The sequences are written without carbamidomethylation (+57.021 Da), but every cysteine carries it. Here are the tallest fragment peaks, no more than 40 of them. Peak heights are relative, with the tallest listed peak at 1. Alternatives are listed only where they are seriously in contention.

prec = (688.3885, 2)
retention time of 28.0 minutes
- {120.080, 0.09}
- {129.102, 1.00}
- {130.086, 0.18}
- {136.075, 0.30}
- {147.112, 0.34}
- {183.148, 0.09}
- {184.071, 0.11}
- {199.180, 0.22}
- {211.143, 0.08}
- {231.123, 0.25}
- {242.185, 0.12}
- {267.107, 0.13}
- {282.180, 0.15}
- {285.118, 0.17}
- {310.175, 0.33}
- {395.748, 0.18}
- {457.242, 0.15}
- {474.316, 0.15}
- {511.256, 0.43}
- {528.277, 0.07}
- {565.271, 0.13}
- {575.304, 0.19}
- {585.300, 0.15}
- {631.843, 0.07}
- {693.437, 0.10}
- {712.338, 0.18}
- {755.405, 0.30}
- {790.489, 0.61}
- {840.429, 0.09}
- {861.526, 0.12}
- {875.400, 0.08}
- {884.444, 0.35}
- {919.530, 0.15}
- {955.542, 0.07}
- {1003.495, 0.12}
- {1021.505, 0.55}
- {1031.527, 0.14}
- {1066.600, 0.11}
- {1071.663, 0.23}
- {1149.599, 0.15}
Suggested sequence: ILKHEGLGAFYK
Probability: 99%
PTMs: none | Elemental formula: C66H102N16O16 | Mass error: -2.6 ppm | Intensity explained: 67% | Protein match: Mitochondrial adenyl nucleotide antiporter SLC25A24 (SLC25A24, Q6NUK1) | Residues: 334-345 | Species: Homo sapiens | Observed mass: 1374.762 Da | Residues whose order the peaks leave open: G6-L7
Matched peaks:
* 129.102 = y1-H2O
* 1021.505 = y9
* 511.256 = y9^2
* 884.444 = y8
* 147.112 = y1
* 310.175 = y2
* 755.405 = y7
* 136.075 = immonium Y
* 199.180 = a2
* 575.304 = y10^2
* 130.086 = y1-NH3
* 585.300 = y5
* 1149.599 = y10
* 457.242 = y3
* 474.316 = b4-H2O
* 919.530 = b9
* 267.107 = int. HE
* 1003.495 = y9-H2O
* 242.185 = int. LK
* 1066.600 = b10
* 120.080 = immonium F
* 528.277 = y4
* 631.843 = y11^2

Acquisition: The sample originates from Homo sapiens. Experimental condition: clinical group: histologically normal; time: fetal; material: testis; extract: basic reversed-phase peptide fractionation; method: basic reversed-phase fractionation, LTQ Orbitrap Elite; fraction: 17. Enzyme: trypsin. Fragmentation was carried out by HCD.